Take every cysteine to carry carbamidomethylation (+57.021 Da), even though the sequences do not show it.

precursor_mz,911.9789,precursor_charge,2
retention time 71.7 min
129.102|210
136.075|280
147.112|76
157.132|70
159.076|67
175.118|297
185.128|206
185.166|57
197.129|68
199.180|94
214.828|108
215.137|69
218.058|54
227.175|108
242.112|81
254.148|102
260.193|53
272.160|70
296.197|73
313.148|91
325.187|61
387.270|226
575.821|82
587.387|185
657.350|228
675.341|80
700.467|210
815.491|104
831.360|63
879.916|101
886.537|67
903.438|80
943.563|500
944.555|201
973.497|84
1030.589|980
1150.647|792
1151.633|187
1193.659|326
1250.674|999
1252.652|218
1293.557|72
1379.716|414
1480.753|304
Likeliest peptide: LASATEGYSGADISIIVR
ID confidence: 0.99
Chemical formula: C79H131N21O28
Intensity explained: 64%
Backbone bonds with an ion: 14 of 17
Protein: vesicle-fusing ATPase (100118923, A0A7M7H6P5)
Organism: Nasonia vitripennis
Neutral mass: 1821.943 Da
Order not shown by the fragments: L1-A2, S14-I15, I16-V17
Peak annotations:
Imm-Y 136.075
a2 157.132
AS internal 159.076
y1 175.118
b2 185.128
II-CO internal 199.180
II internal 227.175
b3-H2O 254.148
b3 272.160
b4-H2O 325.187
y3 387.270
y5 587.387
y6 700.467
y7 815.491
y8 886.537
y9 943.563
y10 1030.589
y11 1193.659
y12 1250.674
y13 1379.716
y14 1480.753

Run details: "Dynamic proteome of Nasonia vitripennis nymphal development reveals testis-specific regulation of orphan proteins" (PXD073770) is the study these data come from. The biological material was derived from Nasonia vitripennis. Enzyme: trypsin. Instrument for these spectra: Q Exactive HF.